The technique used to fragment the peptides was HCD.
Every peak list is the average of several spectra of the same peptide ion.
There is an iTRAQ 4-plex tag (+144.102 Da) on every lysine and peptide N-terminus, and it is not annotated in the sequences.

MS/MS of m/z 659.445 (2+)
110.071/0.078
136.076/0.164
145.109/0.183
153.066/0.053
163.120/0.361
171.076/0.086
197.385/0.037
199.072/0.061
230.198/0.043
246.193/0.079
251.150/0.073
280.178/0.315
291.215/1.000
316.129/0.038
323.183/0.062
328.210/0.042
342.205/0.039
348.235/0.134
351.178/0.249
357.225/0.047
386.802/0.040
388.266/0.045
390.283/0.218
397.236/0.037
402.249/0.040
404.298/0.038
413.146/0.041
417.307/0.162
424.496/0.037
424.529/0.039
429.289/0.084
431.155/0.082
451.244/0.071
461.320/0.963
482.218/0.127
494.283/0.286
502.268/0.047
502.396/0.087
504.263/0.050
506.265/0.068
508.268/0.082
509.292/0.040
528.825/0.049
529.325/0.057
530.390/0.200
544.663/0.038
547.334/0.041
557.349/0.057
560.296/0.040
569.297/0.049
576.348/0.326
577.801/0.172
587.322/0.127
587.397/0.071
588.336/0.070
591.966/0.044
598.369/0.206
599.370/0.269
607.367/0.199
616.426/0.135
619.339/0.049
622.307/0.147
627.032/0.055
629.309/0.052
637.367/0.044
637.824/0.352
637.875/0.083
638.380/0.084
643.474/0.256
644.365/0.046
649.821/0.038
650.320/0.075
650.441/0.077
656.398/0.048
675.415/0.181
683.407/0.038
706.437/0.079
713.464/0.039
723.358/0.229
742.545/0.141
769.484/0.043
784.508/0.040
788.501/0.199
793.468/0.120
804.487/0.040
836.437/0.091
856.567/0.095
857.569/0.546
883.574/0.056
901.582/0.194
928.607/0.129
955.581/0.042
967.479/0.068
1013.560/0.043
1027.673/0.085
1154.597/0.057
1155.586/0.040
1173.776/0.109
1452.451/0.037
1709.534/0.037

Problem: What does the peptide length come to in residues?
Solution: It contains 8 residues.

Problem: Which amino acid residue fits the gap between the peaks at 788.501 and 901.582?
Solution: The step is 113.081; leucine or isoleucine (L/I) has residue mass 113.084 and matches it.

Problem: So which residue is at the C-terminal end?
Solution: Residue: lysine (K).

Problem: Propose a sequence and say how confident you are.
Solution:
1. KILVDAVK, 99%

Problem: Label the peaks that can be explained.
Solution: 291.215 y1; 390.283 y2; 461.320 y3; 576.348 y4; 675.415 y5; 788.501 y6; 901.582 y7; 417.307 b1; 530.390 b2; 643.474 b3; 742.545 b4; 857.569 b5; 429.289 b5++; 928.607 b6; 1027.673 b7; 883.574 y7-H2O; 502.396 a2; 650.441 parent-H2O++; 145.109 tag ion

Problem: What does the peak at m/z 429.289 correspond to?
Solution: Ion: b5++. m/z: 429.289. Corresponds to the first 5 residues (KILVD), charge 2+.

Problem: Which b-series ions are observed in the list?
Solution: b1, b2, b3, b4, b5, b6 and b7.